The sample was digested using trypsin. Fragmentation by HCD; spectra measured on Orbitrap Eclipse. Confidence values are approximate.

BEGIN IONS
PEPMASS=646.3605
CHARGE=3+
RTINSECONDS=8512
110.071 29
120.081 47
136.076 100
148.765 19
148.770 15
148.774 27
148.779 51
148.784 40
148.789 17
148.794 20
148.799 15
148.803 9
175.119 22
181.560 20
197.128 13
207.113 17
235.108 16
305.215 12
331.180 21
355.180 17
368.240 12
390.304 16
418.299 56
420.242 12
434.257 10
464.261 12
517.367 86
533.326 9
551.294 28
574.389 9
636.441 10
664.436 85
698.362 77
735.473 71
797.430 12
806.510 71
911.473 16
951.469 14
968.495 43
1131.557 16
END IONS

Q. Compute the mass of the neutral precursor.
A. From (m/z − 1.00728) × 3 we get 1936.060 Da.

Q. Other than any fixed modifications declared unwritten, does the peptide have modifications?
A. Yes. To be listed: a TMTpro tag on the N-terminus.

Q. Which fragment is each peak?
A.
mz,ion
175.119,y1
464.261,y4
551.294,y5
698.362,y6
797.430,y7
911.473,y8
968.495,y9
1131.557,y10
418.299,b1
517.367,b2
664.436,b3
735.473,b4
806.510,b5
951.469,y9-NH3
390.304,a1
636.441,a3
207.113,internal AY-CO
235.108,internal AY
120.081,imm(F)
136.076,imm(Y)
305.215,whole tag

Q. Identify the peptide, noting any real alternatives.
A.
#1 [TMTpro]-LVFAAYGNVFSAFAR (99%)

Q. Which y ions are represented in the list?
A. y1, y4, y5, y6, y7, y8, y9 and y10.

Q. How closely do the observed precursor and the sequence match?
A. The error is +3.4 ppm relative to the theoretical m/z of 646.3583.

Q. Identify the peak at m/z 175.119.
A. m/z: 175.119 | Ion: y1 | Description: the last residue (R), charge 1+

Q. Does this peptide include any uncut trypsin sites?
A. None.